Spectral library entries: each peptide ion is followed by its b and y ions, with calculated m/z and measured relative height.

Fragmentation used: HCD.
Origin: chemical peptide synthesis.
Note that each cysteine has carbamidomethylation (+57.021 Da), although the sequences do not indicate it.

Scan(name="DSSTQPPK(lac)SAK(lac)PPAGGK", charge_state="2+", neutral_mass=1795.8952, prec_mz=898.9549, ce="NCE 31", peaks=[(147.113, 4, "y1"), (203.066, 13, "b2"), (204.134, 3, "y2"), (261.156, 11, "y3"), (290.098, 9, "b3"), (332.193, 3, "y4"), (391.146, 7, "b4"), (399.229, 2, "y8++"), (429.246, 3, "y5"), (519.205, 6, "b5"), (526.298, 100, "y6"), (542.803, 3, "y10++"), (591.330, 14, "y11++"), (616.257, 4, "b6"), (639.856, 95, "y12++"), (703.886, 2, "y13++"), (754.409, 13, "y14++"), (797.452, 11, "y8"), (884.484, 26, "y9"), (1000.458, 1, "b9"), (1084.600, 3, "y10"), (1181.652, 15, "y11"), (1278.705, 40, "y12"), (1594.844, 2, "y15")])

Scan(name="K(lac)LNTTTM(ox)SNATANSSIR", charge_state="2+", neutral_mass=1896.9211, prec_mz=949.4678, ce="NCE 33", peaks=[(175.119, 34, "y1"), (314.207, 47, "b2"), (375.235, 19, "y3"), (428.250, 54, "b3"), (462.267, 29, "y4"), (529.298, 9, "b4"), (576.310, 40, "y5"), (647.347, 37, "y6"), (748.395, 55, "y7"), (819.432, 35, "y8"), (933.475, 43, "y9"), (1020.507, 100, "y10"), (1167.542, 38, "y11"), (1268.590, 63, "y12"), (1369.638, 31, "y13"), (1470.685, 22, "y14"), (1584.728, 22, "y15")])

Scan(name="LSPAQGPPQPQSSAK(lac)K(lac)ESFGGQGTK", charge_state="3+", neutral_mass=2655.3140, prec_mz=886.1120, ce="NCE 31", peaks=[(147.113, 32, "y1"), (201.123, 16, "b2"), (248.160, 19, "y2"), (305.182, 40, "y3"), (347.680, 4, "y7++"), (369.213, 16, "b4"), (433.241, 8, "y4"), (490.262, 18, "y5"), (497.272, 10, "b5"), (547.283, 41, "y6"), (554.293, 11, "b6"), (555.775, 2, "y10++"), (651.346, 5, "b7"), (655.833, 7, "y11++"), (691.352, 10, "y12++"), (694.352, 28, "y7"), (748.399, 1, "b8"), (781.384, 100, "y8"), (842.413, 11, "y15++"), (876.457, 26, "b9"), (890.939, 38, "y16++"), (910.427, 80, "y9"), (1003.495, 2, "y18++"), (1052.021, 25, "y19++"), (1080.532, 6, "y20++"), (1101.569, 10, "b11"), (1110.543, 61, "y10"), (1112.548, 20, "b21++"), (1144.561, 3, "y21++"), (1176.577, 7, "b22++"), (1188.601, 5, "b12"), (1228.606, 2, "y23++"), (1310.659, 25, "y11"), (1346.670, 7, "b14"), (1381.696, 9, "y12"), (1468.728, 11, "y13"), (1546.786, 7, "b15"), (1555.760, 18, "y14"), (1780.871, 5, "y16")])

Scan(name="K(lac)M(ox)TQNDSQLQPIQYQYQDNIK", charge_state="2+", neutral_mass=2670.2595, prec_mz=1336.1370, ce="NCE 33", peaks=[(348.159, 32, "b2"), (489.267, 25, "y4"), (780.389, 24, "y6"), (908.447, 22, "y7"), (1071.510, 27, "y8"), (1409.706, 100, "y11")])

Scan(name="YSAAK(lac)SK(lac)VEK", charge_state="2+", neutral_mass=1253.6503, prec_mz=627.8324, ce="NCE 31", peaks=[(147.113, 22, "y1"), (251.103, 75, "b2"), (276.155, 39, "y2"), (322.140, 27, "b3"), (375.224, 20, "y3"), (393.177, 11, "b4"), (431.748, 20, "y6++"), (467.266, 16, "y7++"), (502.785, 8, "y8++"), (546.301, 5, "y9++"), (575.340, 21, "y4"), (593.293, 6, "b5"), (662.372, 100, "y5"), (680.325, 1, "b6"), (862.488, 73, "y6"), (933.525, 74, "y7"), (979.509, 1, "b8"), (1004.562, 88, "y8"), (1091.594, 52, "y9")])

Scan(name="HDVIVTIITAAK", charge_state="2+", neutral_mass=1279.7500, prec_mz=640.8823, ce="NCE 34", peaks=[(147.113, 32, "y1"), (218.150, 27, "y2"), (253.093, 100, "b2"), (289.187, 17, "y3"), (352.162, 49, "b3"), (389.727, 4, "b7++"), (390.235, 30, "y4"), (446.269, 5, "b8++"), (465.246, 23, "b4"), (496.792, 8, "b9++"), (503.319, 14, "y5"), (564.314, 19, "b5"), (616.403, 4, "y6"), (665.362, 21, "b6"), (717.451, 19, "y7"), (778.446, 19, "b7"), (816.519, 22, "y8"), (891.530, 7, "b8"), (929.603, 27, "y9"), (1028.671, 32, "y10"), (1143.698, 30, "y11")])

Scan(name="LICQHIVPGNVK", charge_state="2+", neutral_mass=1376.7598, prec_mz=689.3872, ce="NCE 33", peaks=[(147.113, 35, "y1"), (227.175, 12, "b2"), (246.181, 27, "y2"), (360.224, 4, "y3"), (387.206, 8, "b3"), (417.246, 6, "y4"), (432.259, 10, "y8++"), (496.288, 7, "y9++"), (509.779, 3, "b9++"), (514.298, 100, "y5"), (515.265, 4, "b4"), (566.800, 3, "b10++"), (576.303, 26, "y10++"), (613.367, 29, "y6"), (632.845, 6, "y11++"), (652.324, 26, "b5"), (726.451, 13, "y7"), (765.408, 28, "b6"), (863.510, 18, "y8"), (864.476, 40, "b7"), (991.568, 5, "y9"), (1018.550, 3, "b9"), (1132.593, 10, "b10"), (1151.599, 11, "y10")])

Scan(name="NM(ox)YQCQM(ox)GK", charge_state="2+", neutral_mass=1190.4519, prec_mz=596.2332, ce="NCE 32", peaks=[(147.113, 15, "y1"), (204.134, 27, "y2"), (262.086, 100, "b2"), (351.170, 33, "y3"), (425.149, 10, "b3"), (479.228, 8, "y4"), (553.208, 14, "b4"), (841.297, 12, "b6"), (930.381, 1, "y7")])

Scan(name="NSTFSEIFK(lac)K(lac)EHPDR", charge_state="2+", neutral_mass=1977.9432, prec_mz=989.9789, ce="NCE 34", peaks=[(175.119, 100, "y1"), (387.199, 45, "y3"), (524.258, 41, "y4"), (653.300, 34, "y5"), (1053.532, 23, "y7"), (1200.601, 59, "y8"), (1313.685, 25, "y9"), (1529.759, 25, "y11")])

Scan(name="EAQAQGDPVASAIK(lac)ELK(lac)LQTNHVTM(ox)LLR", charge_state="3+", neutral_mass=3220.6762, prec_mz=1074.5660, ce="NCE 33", peaks=[(175.119, 56, "y1"), (201.087, 28, "b2"), (288.203, 33, "y2"), (329.146, 100, "b3"), (400.183, 67, "b4"), (443.252, 21, "y7++"), (671.369, 20, "y11++"), (748.439, 21, "y6"), (892.490, 19, "y14++"), (967.448, 20, "b10"), (992.548, 26, "y15++"), (1100.588, 34, "y9"), (1128.125, 24, "y18++"), (1163.644, 42, "y19++"), (1228.647, 55, "y10"), (1261.704, 81, "y21++"), (1341.731, 64, "y11"), (1347.728, 32, "y23++"), (1541.847, 34, "y12"), (1783.974, 25, "y14"), (1984.090, 33, "y15")])